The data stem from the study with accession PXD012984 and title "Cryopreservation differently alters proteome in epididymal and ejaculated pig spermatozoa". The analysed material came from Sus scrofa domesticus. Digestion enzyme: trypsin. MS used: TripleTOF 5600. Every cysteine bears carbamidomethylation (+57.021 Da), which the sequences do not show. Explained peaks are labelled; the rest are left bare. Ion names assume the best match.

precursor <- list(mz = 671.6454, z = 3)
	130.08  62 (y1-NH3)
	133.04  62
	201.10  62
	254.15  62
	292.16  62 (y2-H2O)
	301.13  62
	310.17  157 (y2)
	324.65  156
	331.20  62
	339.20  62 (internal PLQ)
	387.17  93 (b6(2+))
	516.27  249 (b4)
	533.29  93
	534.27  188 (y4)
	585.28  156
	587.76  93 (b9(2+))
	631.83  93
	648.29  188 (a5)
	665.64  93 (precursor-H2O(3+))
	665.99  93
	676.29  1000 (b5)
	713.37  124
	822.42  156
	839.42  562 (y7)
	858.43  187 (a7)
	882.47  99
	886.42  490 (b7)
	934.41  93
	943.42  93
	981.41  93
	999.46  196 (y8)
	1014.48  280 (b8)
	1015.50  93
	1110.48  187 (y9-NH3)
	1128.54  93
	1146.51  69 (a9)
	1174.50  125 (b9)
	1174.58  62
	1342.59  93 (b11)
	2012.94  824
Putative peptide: RPDFCPLQCPAHSHYK
Confidence: 0.99
Could also be: -
Modifications: only the fixed ones
Chemical formula: C88H129N27O24S2
Theoretical neutral mass: 2011.9145 Da
Error: -0.1 ppm
Share of listed intensity explained: 63%
Bonds covered: 9 of 15
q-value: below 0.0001
Residues whose order the peaks leave open: R1-F4, P10-A11, S13-H14, Y15-K16